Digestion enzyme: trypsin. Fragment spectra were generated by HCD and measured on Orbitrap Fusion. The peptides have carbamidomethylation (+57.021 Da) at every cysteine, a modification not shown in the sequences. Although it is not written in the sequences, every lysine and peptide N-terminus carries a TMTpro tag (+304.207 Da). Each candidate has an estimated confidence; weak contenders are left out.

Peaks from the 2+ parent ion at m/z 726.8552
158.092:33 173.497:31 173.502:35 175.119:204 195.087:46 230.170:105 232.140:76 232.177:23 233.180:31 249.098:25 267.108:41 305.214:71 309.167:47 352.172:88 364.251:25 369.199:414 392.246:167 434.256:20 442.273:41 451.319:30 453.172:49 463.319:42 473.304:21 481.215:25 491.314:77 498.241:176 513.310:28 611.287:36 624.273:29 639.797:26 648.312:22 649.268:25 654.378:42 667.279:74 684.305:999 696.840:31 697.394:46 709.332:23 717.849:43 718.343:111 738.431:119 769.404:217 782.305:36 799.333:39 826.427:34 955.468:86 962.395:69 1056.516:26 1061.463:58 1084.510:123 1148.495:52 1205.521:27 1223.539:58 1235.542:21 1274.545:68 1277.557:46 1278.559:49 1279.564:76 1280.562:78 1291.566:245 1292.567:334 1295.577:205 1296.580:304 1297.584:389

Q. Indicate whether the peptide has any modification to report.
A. No modifications to list.

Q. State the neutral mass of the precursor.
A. 1451.696 Da = 2 × (m/z − 1.00728).

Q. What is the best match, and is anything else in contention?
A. SVYDGEEHGR
Estimated confidence: near certain

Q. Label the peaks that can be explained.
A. 175.12 (y(1)+), 232.14 (y(2)+), 369.20 (y(3)+), 498.24 (y(4)+), 684.31 (y(6)+), 799.33 (y(7)+), 962.40 (y(8)+), 1061.46 (y(9)+), 392.25 (b(1)+), 491.31 (b(2)+), 654.38 (b(3)+), 769.40 (b(4)+), 826.43 (b(5)+), 955.47 (b(6)+), 1084.51 (b(7)+), 611.29 (b(8)++), 639.80 (b(9)++), 158.09 (y(1)-NH3+), 352.17 (y(3)-NH3+), 481.22 (y(4)-NH3+), 667.28 (y(6)-NH3+), 782.31 (y(7)-NH3+), 473.30 (b(2)-H2O+), 364.25 (a(1)+), 463.32 (a(2)+), 1056.52 (a(7)+), 717.85 (prec-H2O++), 718.34 (prec-NH3++), 195.09 (internal HG), 249.10 (internal EH-H2O), 267.11 (internal EH), 453.17 (internal GEEH), 305.21 (cleaved tag)